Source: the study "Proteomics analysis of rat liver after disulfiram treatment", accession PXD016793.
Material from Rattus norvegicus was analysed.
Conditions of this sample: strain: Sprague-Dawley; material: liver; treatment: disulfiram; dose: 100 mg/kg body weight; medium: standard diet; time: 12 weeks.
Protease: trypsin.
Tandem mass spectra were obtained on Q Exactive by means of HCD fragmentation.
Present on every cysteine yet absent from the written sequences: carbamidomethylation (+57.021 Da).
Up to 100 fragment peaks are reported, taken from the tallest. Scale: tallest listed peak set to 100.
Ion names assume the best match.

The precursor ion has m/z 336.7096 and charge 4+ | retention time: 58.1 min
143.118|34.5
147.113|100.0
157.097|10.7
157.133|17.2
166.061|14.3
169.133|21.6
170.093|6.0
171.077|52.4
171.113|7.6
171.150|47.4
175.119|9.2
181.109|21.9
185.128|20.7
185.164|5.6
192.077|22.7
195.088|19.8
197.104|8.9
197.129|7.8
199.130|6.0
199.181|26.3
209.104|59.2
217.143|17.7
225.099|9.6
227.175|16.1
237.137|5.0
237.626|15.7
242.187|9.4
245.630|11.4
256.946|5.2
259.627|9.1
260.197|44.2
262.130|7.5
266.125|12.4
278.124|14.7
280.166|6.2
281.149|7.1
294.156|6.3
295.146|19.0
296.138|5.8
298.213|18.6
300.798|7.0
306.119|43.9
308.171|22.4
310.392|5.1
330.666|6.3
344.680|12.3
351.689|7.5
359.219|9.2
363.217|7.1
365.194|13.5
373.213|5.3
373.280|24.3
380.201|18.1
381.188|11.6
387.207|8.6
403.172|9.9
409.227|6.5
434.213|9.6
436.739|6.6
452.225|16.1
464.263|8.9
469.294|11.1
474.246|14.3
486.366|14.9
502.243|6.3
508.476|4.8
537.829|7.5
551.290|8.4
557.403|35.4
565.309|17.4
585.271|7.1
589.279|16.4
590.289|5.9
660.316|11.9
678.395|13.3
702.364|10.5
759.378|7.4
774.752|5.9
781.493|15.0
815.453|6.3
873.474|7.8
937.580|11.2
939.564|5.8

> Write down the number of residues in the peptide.
Number of residues: 13.

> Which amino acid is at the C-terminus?
K = lysine.

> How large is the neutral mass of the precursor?
1342.809 Da, which is the difference m/z − 1.00728 multiplied by 4.

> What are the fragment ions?
147.113 (y1 +K) | 260.197 (y2 +L) | 373.280 (y3 +L) | 486.366 (y4 +I) | 557.403 (y5 +A) | 781.493 (y7 +SH) | 937.580 (y9 +GV) | 469.294 (y9^2) | 537.829 (y10^2 +H) | 464.263 (b5) | 171.150 (a2) | 242.187 (a3) | 266.125 (internal AHG) | 294.156 (internal HGV) | 298.213 (internal AIL) | 308.171 (internal VAH) | 365.194 (internal VAHG) | 381.188 (internal HGVS)

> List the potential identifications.
VVAHGVSHAILLK - very high

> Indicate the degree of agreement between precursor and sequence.
The calculated value is m/z 336.7094, and the resulting error is +0.6 ppm.

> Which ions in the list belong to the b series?
b5.

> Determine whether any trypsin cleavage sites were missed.
Zero.

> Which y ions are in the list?
y1, y2, y3, y4, y5, y7, y9 and y10.